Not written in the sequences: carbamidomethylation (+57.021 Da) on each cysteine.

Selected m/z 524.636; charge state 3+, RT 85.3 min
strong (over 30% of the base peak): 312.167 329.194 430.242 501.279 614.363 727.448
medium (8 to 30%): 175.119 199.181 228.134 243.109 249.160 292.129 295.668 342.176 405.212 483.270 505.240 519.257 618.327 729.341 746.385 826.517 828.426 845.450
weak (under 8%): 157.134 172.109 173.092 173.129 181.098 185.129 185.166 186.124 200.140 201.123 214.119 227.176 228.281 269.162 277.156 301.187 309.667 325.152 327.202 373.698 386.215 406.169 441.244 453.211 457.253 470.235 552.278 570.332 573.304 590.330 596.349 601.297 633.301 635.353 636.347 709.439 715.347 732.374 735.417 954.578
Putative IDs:
- IYQNVQVIIATPGR 0.99
Chemical formula: C71H118N20O20; Monoisotopic mass: 1570.8831 Da; Explained intensity: 81%; Bond coverage: 11 of 13; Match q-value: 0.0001; From protein: RNA helicase (A0A8R2LZM7); Order not shown by the fragments: I1-Y2, P12-G13
Fragment assignments:
- y1, 175.119
- y3, 329.194
- y4, 430.242
- y5, 501.279
- y6, 614.363
- y7, 727.448
- y8, 826.517
- y9, 954.578
- b2, 277.156
- b3, 405.212
- b4, 519.257
- b5, 618.327
- b6, 746.385
- b7, 845.450
- y3-NH3, 312.167
- y5-H2O, 483.270
- y6-H2O, 596.349
- y7-H2O, 709.439
- b5-NH3, 601.297
- b7-NH3, 828.426
- a2, 249.160
- a5, 590.330
- internal IA-CO, 157.134
- internal AT, 173.092
- internal IA, 185.129
- internal NV-CO, 186.124
- internal II-CO, 199.181
- internal VQ-CO, 200.140
- internal NV, 214.119
- internal II, 227.176
- internal VQ, 228.134
- internal QN, 243.109
- internal YQ, 292.129
- internal VQV, 327.202
- internal QNV, 342.176
- internal NVQV, 441.244
- internal QNVQ, 470.235
- internal YQNV, 505.240

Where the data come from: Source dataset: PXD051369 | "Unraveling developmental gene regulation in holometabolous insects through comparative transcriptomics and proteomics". The sample analysed here came from Bombyx mori. The sample: material: whole animal; time: egg, freshly laid (white); stage: egg. Digestion: trypsin. Mass spectrometer: Orbitrap Exploris 480. Fragmentation method: HCD.